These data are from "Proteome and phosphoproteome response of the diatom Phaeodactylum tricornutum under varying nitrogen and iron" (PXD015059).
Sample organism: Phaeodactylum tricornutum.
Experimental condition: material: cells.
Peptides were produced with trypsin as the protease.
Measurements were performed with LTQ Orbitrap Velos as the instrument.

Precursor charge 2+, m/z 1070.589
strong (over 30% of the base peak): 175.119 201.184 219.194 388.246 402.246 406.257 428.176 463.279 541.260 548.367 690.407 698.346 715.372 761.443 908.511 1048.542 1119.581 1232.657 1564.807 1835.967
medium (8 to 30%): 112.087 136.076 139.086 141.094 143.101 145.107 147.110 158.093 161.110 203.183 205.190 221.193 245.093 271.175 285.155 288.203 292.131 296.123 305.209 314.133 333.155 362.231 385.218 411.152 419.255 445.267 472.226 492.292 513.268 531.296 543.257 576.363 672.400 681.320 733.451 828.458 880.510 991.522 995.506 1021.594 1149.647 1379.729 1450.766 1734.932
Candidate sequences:
1. (+304.21)-TGINAFLAGYIPSENLR (confidence 0.99)
Formula: C90[13C]7H154N25[15N]O28; Matched intensity: 75%; Backbone bonds with an ion: 15 of 16; Precursor neutral mass: 2139.163 Da; Residues the ladder does not order: P12-S13
Annotation: y1 (175.119); y2 (288.203); y3 (402.246); y4 (531.296); y6 (715.372); y7 (828.458); y8 (991.522); y9 (1048.542); y10 (1119.581); y11 (1232.657); y12 (1379.729); y13 (1450.766); y14 (1564.807); y16 (1734.932); b1 (406.257); b2 (463.279); b3 (576.363); b4 (690.407); b5 (761.443); b6 (908.511); b7 (1021.594); b9 (1149.647); y1-NH3 (158.093); y2-NH3 (271.175); y3-NH3 (385.218); y6-NH3 (698.346); b2-H2O (445.267); b4-H2O (672.400); b15-NH3 (1835.967); a3 (548.367); a5 (733.451); internal GIN (285.155); internal AGY (292.131); internal PSE-H2O (296.123); internal PSE (314.133); internal NAF (333.155); internal PSEN (428.176); internal PSENL (541.260); immonium R-NH3 (112.087); immonium Y (136.076)